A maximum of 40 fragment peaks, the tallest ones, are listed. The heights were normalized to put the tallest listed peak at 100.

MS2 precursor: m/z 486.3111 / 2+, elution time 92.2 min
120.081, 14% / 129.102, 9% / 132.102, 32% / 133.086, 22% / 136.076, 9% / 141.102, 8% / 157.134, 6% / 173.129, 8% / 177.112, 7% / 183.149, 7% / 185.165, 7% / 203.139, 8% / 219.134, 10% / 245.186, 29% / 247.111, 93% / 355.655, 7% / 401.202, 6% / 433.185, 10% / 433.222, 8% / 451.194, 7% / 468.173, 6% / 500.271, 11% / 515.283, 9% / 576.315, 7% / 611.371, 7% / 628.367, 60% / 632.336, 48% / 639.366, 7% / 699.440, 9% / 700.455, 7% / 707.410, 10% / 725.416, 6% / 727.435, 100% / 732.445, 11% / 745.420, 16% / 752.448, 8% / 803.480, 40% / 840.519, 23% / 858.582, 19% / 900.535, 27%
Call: KVTDAIVLL, fairly high / KEEKIVLL, very low
The fragments do not clearly separate these candidates.
Modifications: none
Chemical formula: C45H82N10O13
Theoretical neutral mass: 970.6063 Da
Mass error: +1.4 ppm
Intensity explained: 36%
Bonds covered: 4 of 8
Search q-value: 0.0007
Organism: Homo sapiens
Residues whose order the peaks leave open: K1-A5
Labelled peaks, assuming the first: 132.102 = y1, 245.186 = y2, 401.202 = int TDAI, 515.283 = b5, 628.367 = b6, 699.440 = a7, 727.435 = b7, 840.519 = b8

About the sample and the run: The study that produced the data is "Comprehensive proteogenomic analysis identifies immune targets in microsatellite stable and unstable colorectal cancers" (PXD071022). Sample: Homo sapiens. Enzyme: none (no digestion step). The instrument used was Orbitrap Ascend.